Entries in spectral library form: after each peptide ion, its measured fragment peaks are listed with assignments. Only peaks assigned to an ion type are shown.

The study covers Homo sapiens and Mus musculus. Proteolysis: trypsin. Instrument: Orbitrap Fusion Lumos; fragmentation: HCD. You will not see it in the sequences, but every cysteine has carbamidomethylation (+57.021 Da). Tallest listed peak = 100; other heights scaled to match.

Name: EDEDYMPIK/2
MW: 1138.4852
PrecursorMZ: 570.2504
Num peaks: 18
147.113 24 y(1)
183.149 15 PI-CO internal
211.144 9 PI internal
217.082 8 a(2)
227.066 26 b(2)-H2O
245.077 17 b(2)
260.197 7 y(2)
342.185 4 MPI internal
356.109 10 b(3)-H2O
357.250 100 y(3)
471.136 36 b(4)-H2O
488.290 37 y(4)
634.199 12 b(5)-H2O
651.353 29 y(5)
766.380 42 y(6)
877.411 14 y(7)-H2O
895.421 29 y(7)
1010.448 11 y(8)
Confidence: 0.99

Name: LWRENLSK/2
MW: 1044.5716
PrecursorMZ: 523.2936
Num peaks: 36
147.113 46 y(1)
159.092 4 W immonium
216.134 20 y(2)-H2O
234.145 62 y(2)
272.176 8 a(2)
300.171 8 b(2)
347.229 7 y(3)
350.183 8 b(5)^2
398.212 3 b(6)-NH3^2
406.725 7 b(6)^2
441.728 4 b(7)-NH3^2
450.241 8 b(7)^2
456.272 9 b(3)
458.238 4 y(7)-NH3^2
461.272 6 y(4)
466.752 19 y(7)^2
514.288 39 prec-H2O^2
514.782 25 prec-NH3^2
557.321 3 a(4)
585.315 9 b(4)
586.274 4 WREN internal
590.316 6 y(5)
671.362 7 a(5)
682.332 4 b(5)-NH3
699.357 67 b(5)
729.389 11 y(6)-NH3
746.415 21 y(6)
784.446 70 a(6)
812.441 89 b(6)
871.478 25 a(7)
881.462 24 b(7)-H2O
882.453 6 b(7)-NH3
899.473 100 b(7)
914.482 5 y(7)-H2O
915.469 13 y(7)-NH3
932.494 27 y(7)
Confidence: 0.99

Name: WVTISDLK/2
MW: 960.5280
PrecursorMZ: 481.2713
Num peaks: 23
147.113 10 y(1)
159.092 30 W immonium
187.144 6 TI-CO internal
197.129 2 TI-H2O internal
201.123 2 VT internal
215.139 5 TI internal
242.186 3 y(2)-H2O
258.160 68 a(2)
260.197 31 y(2)
286.155 12 b(2)
316.151 3 ISD internal
369.192 2 b(3)-H2O
375.224 5 y(3)
387.203 3 b(3)
417.198 11 TISD internal
444.246 2 y(4)-H2O
462.256 19 y(4)
472.758 10 prec-NH3^2
575.340 15 y(5)
658.377 4 y(6)-H2O
676.387 100 y(6)
757.445 4 y(7)-H2O
775.455 34 y(7)
Confidence: 0.99

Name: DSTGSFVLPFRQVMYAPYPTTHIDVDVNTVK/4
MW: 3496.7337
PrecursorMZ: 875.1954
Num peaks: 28
147.113 10 y(1)
286.103 17 b(3)-H2O
560.340 17 y(5)
570.307 15 y(10)^2
577.225 10 b(6)-H2O
628.357 9 PFRQV internal
719.880 82 y(13)^2
801.413 9 y(14)^2
849.938 63 y(15)^2
885.455 16 y(16)^2
889.462 27 y(8)
897.791 46 y(23)^3
898.125 100 y(23)^3 iso1
935.485 27 y(24)^3
935.819 63 y(24)^3 iso1
966.989 13 y(17)^2
968.508 21 y(25)^3
968.843 42 y(25)^3 iso1
1002.545 27 y(9)
1017.531 10 y(26)^3
1017.865 27 y(26)^3 iso1
1032.511 10 y(18)^2
1065.549 11 y(28)^3
1065.882 32 y(28)^3 iso1
1139.599 22 y(10)
1240.644 10 y(11)
1438.753 44 y(13)
1698.869 13 y(15)
Confidence: 0.90

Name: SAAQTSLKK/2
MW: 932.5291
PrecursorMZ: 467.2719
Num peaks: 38
143.082 2 AA internal
147.113 13 y(1)
159.077 51 b(2)
200.103 14 AQ internal
212.103 3 b(3)-H2O
230.114 16 b(3)
242.186 4 LK internal
257.198 3 y(2)-H2O
271.141 2 AAQ internal
275.208 13 y(2)
301.151 2 AQT internal
330.178 2 a(4)
343.714 5 y(6)-H2O^2
344.206 7 y(6)-NH3^2
352.719 5 y(6)^2
358.173 4 b(4)
379.233 7 y(7)-H2O^2
388.184 1 AQTS internal
388.238 33 y(7)^2
388.293 5 y(3)
415.243 2 y(8)-NH3^2
423.756 15 y(8)^2
430.266 2 TSLK internal
458.267 5 prec-H2O^2
458.759 1 prec-NH3^2
459.219 2 b(5)
475.324 14 y(4)
528.245 2 b(6)-H2O
558.362 3 y(5)-H2O
576.371 58 y(5)
641.327 2 b(7)-H2O
686.418 7 y(6)-H2O
687.404 20 y(6)-NH3
704.430 40 y(6)
757.456 7 y(7)-H2O
758.441 6 y(7)-NH3
775.466 100 y(7)
846.502 5 y(8)
Confidence: 0.99

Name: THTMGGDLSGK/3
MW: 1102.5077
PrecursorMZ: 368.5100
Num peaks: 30
145.061 3 SG internal
147.113 24 y(1)
186.124 10 y(2)-H2O
201.123 15 LS internal
202.629 4 y(4)^2
204.134 43 y(2)
211.119 4 a(2)
221.103 4 b(2)-H2O
230.077 5 GGD internal
239.114 66 b(2)
273.156 5 y(3)-H2O
291.167 100 y(3)
322.151 12 b(3)-H2O
340.162 48 b(3)
386.240 5 y(4)-H2O
404.251 30 y(4)
453.192 4 b(4)-H2O
471.202 4 b(4)
501.267 4 y(5)-H2O
510.213 4 b(5)-H2O
519.277 14 y(5)
528.224 7 b(5)
558.287 3 y(6)-H2O
567.234 8 b(6)-H2O
576.298 8 y(6)
585.245 9 b(6)
615.309 7 y(7)-H2O
633.320 19 y(7)
682.261 11 b(7)-H2O
700.271 25 b(7)
Confidence: 0.99